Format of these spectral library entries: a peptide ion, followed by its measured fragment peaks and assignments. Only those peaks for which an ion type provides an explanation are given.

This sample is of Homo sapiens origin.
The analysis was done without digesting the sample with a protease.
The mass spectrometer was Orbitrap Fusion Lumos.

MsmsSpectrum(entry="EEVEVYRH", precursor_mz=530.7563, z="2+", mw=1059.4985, Mz=[102.055, 156.077, 201.124, 229.119, 231.098, 241.083, 259.093, 312.179, 340.152, 469.195, 475.243, 487.206, 574.312, 685.345, 703.355, 802.424, 887.430, 905.440, 913.457, 931.467, 1060.510], RelativeIntensity=[9, 15, 5, 10, 23, 18, 39, 9, 15, 8, 44, 5, 53, 16, 100, 97, 13, 11, 10, 12, 38], assignment=["a1", "y1", "int EV-CO", "int EV", "a2", "b2-H2O", "b2", "y2", "b3-H2O", "b4-H2O", "y3", "b4", "y4", "y5-H2O", "y5", "y6", "b7-H2O", "b7", "y7-H2O", "y7", "p"])
Confidence: 0.99

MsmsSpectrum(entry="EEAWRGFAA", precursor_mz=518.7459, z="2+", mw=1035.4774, Mz=[102.055, 120.081, 161.093, 231.098, 241.083, 259.093, 521.285, 707.366, 711.324, 778.402, 858.392, 876.401, 929.430], RelativeIntensity=[13, 35, 25, 37, 43, 15, 18, 38, 46, 100, 84, 16, 50], assignment=["a1", "immonium F", "y2", "a2", "b2-H2O", "b2", "y5", "y6", "b6-H2O", "y7", "b7-H2O", "b7", "b8-H2O"])
Confidence: 0.99

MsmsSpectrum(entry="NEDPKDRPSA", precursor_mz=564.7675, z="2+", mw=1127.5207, Mz=[216.099, 226.083, 226.156, 244.093, 274.141, 342.094, 359.121, 430.242, 545.270, 673.366, 770.419, 855.396, 885.446, 996.478, 1014.489, 1128.532], RelativeIntensity=[4, 2, 2, 9, 1, 2, 7, 2, 5, 3, 76, 2, 17, 3, 7, 100], assignment=["a2", "b2-H2O", "int PK", "b2", "y3", "b3-NH3", "b3", "y4", "y5", "y6", "y7", "b7", "y8", "y9-H2O", "y9", "p"])
Confidence: 0.99

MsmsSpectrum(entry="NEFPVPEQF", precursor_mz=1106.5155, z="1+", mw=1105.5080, Mz=[120.081, 166.087, 169.134, 197.129, 199.108, 216.099, 227.103, 240.099, 244.094, 245.129, 258.109, 276.135, 277.119, 294.146, 344.198, 355.163, 391.163, 405.178, 423.189, 423.225, 488.216, 502.232, 503.216, 520.242, 619.311, 716.365], RelativeIntensity=[21, 9, 15, 9, 19, 15, 48, 15, 49, 12, 10, 48, 47, 43, 8, 78, 58, 7, 8, 5, 17, 13, 15, 100, 5, 6], assignment=["immonium F", "y1", "int PV-CO", "int PV", "int PE-CO", "a2", "int PE", "int EQ-H2O", "b2", "int FP", "int EQ", "y2-H2O", "int EF", "y2", "int FPV", "int PEQ", "b3", "y3-H2O", "y3", "int PVPE", "b4", "y4-H2O", "y4-NH3", "y4", "y5", "y6"])
Confidence: 0.99